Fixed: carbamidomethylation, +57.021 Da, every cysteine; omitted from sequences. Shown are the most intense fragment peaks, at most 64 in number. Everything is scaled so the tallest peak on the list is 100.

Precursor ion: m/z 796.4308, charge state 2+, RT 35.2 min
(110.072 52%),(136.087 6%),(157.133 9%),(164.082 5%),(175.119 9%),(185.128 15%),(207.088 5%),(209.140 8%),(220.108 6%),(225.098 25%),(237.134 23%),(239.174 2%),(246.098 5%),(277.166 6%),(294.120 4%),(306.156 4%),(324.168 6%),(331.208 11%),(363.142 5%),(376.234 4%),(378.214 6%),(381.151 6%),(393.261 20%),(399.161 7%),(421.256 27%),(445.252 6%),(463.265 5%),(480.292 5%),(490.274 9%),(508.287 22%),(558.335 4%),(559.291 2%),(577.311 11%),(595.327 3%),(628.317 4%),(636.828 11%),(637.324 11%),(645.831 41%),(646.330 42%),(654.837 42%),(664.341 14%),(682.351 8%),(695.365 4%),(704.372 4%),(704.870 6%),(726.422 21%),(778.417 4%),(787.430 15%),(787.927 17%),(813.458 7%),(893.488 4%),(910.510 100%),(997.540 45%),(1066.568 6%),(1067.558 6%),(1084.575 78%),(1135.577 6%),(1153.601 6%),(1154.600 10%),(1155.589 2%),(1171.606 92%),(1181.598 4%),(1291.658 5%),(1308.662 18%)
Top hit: ALVHSSSPSPALNGVR (0.99)
Chemical formula: C68H114N22O22; Monoisotopic mass: 1590.8478 Da; Precursor mass error: -0.5 ppm; Explained intensity: 87%; Cleavages seen: 12 of 15; Taxon: Homo sapiens; Observed mass: 1590.847 Da
Peaks accounted for:
110.072 → immonium H
157.133 → a2
175.119 → y1
185.128 → b2
207.088 → internal HS-H2O
209.140 → internal VH-CO
225.098 → internal HS
237.134 → internal VH
306.156 → internal VHS-H2O
324.168 → internal VHS
331.208 → y3
393.261 → a4
399.161 → internal HSSS
421.256 → b4
445.252 → y4
480.292 → a5
490.274 → b5-H2O
508.287 → b5
558.335 → y5
577.311 → b6-H2O
645.831 → y13-H2O++
646.330 → y13-H2O++ isotope
654.837 → y13++
664.341 → b7-H2O
682.351 → b7
695.365 → y14-H2O++
704.372 → y14++
704.870 → y14++ isotope
726.422 → y7
787.430 → parent-H2O++
787.927 → parent-H2O++ isotope
813.458 → y8
893.488 → y9-NH3
910.510 → y9
997.540 → y10
1066.568 → y11-H2O
1084.575 → y11
1153.601 → y12-H2O
1171.606 → y12
1308.662 → y13

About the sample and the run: The sample was taken from Homo sapiens. The digestion used trypsin. Note that fragmentation was by HCD.